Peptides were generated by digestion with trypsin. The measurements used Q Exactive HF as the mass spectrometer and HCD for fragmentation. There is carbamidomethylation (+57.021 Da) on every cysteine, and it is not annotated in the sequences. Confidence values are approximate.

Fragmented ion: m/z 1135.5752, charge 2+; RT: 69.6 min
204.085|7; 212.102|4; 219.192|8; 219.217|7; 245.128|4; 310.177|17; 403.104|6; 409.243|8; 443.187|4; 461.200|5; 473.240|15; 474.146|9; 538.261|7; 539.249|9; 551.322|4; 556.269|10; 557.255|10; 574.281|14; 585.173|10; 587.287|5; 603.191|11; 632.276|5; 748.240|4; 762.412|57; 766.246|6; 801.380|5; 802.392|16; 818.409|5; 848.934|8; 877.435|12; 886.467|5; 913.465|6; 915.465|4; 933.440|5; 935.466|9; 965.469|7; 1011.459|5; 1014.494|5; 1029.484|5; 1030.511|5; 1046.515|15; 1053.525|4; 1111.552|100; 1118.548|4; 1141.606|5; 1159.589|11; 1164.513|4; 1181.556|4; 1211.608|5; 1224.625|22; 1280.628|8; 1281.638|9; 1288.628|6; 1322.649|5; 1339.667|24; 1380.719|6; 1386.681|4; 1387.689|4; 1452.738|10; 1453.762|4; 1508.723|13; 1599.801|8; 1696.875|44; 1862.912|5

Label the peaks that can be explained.
  212.102 internal-NP
  245.128 internal-PF
  310.177 y2
  409.243 y3
  473.240 internal-PFLD
  551.322 y5
  556.269 b6-H2O
  557.255 b6-NH3
  574.281 b6
  632.276 internal-PHDPNA
  762.412 y7
  801.380 b8-NH3
  818.409 b8
  848.934 y15++
  877.435 y8
  913.465 b9-H2O
  1014.494 y9
  1029.484 b10-NH3
  1046.515 b10
  1053.525 b20-H2O++
  1111.552 y10
  1141.606 b11-H2O
  1159.589 b11
  1224.625 y11
  1322.649 y12-NH3
  1339.667 y12
  1452.738 y13
  1508.723 b14
  1599.801 y14
  1696.875 y15

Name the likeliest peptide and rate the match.
IGSTTNPFLDIPHDPNAAVYK
Estimated confidence: 0.99

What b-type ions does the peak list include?
b6, b8, b10, b11 and b14.